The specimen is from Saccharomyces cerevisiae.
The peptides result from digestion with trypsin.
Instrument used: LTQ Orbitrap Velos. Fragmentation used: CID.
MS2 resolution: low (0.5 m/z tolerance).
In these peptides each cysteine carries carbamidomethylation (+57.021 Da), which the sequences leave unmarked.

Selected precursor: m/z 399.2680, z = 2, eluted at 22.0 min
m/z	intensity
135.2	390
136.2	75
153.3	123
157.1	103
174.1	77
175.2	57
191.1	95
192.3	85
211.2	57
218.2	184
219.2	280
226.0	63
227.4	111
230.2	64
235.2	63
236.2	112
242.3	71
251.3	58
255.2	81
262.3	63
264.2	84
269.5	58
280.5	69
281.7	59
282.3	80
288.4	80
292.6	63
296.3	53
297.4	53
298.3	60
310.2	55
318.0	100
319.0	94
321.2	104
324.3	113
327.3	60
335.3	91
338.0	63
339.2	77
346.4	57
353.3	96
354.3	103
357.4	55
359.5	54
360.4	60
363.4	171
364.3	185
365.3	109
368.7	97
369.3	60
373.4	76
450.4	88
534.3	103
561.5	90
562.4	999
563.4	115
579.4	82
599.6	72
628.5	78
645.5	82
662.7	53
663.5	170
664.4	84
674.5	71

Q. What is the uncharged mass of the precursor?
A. A neutral mass of 796.521 Da follows from (m/z − 1.00728) × 2.

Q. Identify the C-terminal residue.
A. Lysine, written K.

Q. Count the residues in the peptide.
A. Residues: 7.

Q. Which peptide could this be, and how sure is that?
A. K[+6.0201]TPLAQK[+6.0201]
Conf.: very likely

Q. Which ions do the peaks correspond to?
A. 135.2 (y(1)-H2O) | 153.3 (y(1)) | 218.2 (b(2)-H2O) | 219.2 (b(2)-NH3) | 236.2 (b(2)) | 264.2 (y(2)-NH3) | 335.3 (y(3)-NH3) | 562.4 (y(5)) | 563.4 (y(5) 13C) | 628.5 (b(6)-NH3) | 645.5 (b(6)) | 663.5 (y(6)) | 664.4 (y(6) 13C)

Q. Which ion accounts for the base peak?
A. Ion: y(5). m/z: 562.4. Corresponds to the last 5 residues (PLAQK), charge 1+.